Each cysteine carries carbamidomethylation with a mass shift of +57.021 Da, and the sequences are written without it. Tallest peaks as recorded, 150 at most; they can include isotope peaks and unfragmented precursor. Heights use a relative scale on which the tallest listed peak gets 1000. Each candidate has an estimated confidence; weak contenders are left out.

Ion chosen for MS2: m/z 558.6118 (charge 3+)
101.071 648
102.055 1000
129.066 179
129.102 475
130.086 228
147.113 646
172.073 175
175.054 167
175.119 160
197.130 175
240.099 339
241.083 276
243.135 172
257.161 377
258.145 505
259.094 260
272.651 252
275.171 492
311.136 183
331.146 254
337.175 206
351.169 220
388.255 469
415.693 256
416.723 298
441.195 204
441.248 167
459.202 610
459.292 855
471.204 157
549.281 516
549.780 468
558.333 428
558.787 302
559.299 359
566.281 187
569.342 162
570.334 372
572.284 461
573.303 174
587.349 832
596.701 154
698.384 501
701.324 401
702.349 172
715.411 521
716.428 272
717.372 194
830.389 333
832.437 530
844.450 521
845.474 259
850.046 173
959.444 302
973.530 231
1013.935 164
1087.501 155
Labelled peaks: 147.113 [y1], 275.171 [y2], 388.255 [y3], 459.292 [y4], 587.349 [y5], 715.411 [y6], 844.450 [y7], 331.146 [b2], 459.202 [b3], 572.284 [b4], 701.324 [b5], 351.169 [b5++], 415.693 [b6++], 129.102 [y1-H2O], 130.086 [y1-NH3], 257.161 [y2-H2O], 258.145 [y2-NH3], 698.384 [y6-NH3], 441.195 [b3-H2O], 471.204 [b7-H2O++], 175.054 [a1], 241.083 [internal EE-H2O], 243.135 [internal LE], 259.094 [internal EE], 441.248 [internal QQAL], 101.071 [imm. Q], 102.055 [imm. E]
Best hit: [+42.0106]-CKQLEEEQQALQK
ID confidence: firm
Modifications: acetylation on the N-terminus; Theoretical neutral mass: 1672.8090 Da; Error: +2.7 ppm; Explained intensity: 60%; Cleavages seen: 11 of 12; Source protein: Tropomyosin beta chain (TPM2, P07951)

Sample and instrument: Sample source (organism): Homo sapiens. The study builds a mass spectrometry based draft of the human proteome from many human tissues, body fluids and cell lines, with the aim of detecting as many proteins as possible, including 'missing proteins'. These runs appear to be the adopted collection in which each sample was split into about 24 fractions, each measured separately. Digestion enzyme: trypsin. Which fragmentation method? HCD.